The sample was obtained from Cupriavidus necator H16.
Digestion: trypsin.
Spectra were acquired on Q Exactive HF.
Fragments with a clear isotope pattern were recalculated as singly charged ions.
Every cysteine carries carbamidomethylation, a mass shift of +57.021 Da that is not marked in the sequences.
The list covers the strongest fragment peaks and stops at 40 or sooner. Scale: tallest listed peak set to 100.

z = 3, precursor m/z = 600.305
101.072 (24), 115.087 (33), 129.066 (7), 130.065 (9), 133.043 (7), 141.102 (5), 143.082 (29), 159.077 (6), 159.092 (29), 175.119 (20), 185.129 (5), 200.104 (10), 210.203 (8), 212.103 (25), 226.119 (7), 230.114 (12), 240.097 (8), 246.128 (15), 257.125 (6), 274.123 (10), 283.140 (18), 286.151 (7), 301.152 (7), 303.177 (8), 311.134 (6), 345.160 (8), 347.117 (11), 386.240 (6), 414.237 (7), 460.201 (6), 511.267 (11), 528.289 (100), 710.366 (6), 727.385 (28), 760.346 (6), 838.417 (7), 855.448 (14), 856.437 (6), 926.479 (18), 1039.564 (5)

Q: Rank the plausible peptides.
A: AASALWCLAQQAPQQR (almost certain)

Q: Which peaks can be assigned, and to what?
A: {"175.12": "y1", "303.18": "y2", "528.29": "y4", "727.39": "y6", "855.45": "y7", "926.48": "y8", "1039.56": "y9", "143.08": "b2", "230.11": "b3", "301.15": "b4", "414.24": "b5", "760.35": "b7", "286.15": "y2-NH3", "511.27": "y4-NH3", "838.42": "y7-NH3", "212.10": "b3-H2O", "283.14": "b4-H2O", "115.09": "a2", "386.24": "a5", "159.08": "int AS", "185.13": "int AL", "200.10": "int AQ", "226.12": "int PQ", "246.13": "int CL-CO", "257.13": "int QQ", "274.12": "int CL", "345.16": "int CLA", "347.12": "int WC", "460.20": "int LWC", "101.07": "immonium Q", "133.04": "immonium C(cam)", "159.09": "immonium W"}

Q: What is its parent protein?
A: Probable cytosol aminopeptidase (pepA, Q0K7F5), residues 113 to 128.

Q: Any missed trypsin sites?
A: No, none.